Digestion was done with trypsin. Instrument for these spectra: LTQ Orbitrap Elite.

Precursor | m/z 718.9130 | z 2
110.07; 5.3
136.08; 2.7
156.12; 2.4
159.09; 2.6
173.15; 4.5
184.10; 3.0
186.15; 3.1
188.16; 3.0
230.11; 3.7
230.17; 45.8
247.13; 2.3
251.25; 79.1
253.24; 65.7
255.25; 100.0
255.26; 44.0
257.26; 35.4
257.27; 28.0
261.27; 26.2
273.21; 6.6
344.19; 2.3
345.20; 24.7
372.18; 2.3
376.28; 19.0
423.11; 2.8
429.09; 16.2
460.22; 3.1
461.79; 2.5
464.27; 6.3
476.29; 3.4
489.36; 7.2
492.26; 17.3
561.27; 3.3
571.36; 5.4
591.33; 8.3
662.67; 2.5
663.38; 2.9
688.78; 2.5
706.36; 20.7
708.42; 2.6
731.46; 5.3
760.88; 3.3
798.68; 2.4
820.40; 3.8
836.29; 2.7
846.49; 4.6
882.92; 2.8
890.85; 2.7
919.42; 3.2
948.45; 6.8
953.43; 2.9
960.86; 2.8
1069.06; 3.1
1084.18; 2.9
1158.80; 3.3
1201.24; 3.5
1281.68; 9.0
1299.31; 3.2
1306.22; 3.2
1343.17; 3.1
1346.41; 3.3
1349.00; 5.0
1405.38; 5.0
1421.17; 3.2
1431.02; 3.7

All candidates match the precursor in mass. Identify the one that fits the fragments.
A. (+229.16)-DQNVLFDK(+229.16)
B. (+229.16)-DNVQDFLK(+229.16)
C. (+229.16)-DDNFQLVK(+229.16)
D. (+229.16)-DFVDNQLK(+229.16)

Choose D, (+229.16)-DFVDNQLK(+229.16). Ion types: b and y; matched: 2 for A, 4 for B, 3 for C and 10 for D.

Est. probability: 99%
Ion assignments: cleaved tag (230.17), b1 (345.20), b4 (706.36), y1 (376.28), b2 (492.26), b3 (591.33), y2 (489.36), b6 (948.45), a2 (464.27), y4 (731.46), y5 (846.49), b5 (820.40)